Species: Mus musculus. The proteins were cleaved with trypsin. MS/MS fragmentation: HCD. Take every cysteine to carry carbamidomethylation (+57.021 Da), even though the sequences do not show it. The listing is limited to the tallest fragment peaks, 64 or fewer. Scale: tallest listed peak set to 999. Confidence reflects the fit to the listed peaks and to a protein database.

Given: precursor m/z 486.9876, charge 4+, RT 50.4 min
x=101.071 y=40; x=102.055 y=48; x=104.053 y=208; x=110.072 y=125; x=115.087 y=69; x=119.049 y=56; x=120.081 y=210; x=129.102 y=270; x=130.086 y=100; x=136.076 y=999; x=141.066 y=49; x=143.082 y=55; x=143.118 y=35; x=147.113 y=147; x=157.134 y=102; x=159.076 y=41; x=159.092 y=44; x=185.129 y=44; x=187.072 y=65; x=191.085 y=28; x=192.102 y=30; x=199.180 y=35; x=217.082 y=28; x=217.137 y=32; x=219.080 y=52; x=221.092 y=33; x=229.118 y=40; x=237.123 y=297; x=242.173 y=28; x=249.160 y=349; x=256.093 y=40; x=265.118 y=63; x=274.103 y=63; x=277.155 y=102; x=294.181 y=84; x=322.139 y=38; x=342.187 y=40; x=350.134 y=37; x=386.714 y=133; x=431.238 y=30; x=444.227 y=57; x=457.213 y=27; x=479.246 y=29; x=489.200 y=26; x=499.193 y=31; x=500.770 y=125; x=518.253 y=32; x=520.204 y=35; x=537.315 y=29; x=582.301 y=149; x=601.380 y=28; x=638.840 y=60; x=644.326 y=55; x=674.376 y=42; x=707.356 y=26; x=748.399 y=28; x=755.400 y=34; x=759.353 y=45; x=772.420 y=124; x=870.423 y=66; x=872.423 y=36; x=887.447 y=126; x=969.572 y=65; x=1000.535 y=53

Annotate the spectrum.
101.071	imm. Q
102.055	imm. E
104.053	imm. M
110.072	imm. H
120.081	imm. F
129.102	y1-H2O
130.086	y1-NH3
136.076	imm. Y
147.113	y1
159.076	int(GE-CO)
187.072	int(GE)
191.085	int(SM-CO)
217.082	int(ES)
219.080	int(SM)
221.092	int(YG)
229.118	int(LD)
237.123	a2
256.093	int(GES-H2O)
265.118	b2
274.103	int(GES)
277.155	y2-NH3
294.181	y2
322.139	b3
342.187	int(GQR)
350.134	int(YGE)
386.714	y6(2+)
431.238	y3
444.227	y7(2+)
457.213	int(DGQR)
479.246	int(GQRH)
500.770	y8(2+)
520.204	b5-H2O
582.301	y9(2+)
638.840	y10(2+)
755.400	y6-NH3
772.420	y6
870.423	y7-NH3
887.447	y7
1000.535	y8

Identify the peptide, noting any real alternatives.
TYGESMLYLDGQRHFK (99%)

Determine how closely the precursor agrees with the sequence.
The m/z calculates to 486.9873, so the error is +0.7 ppm.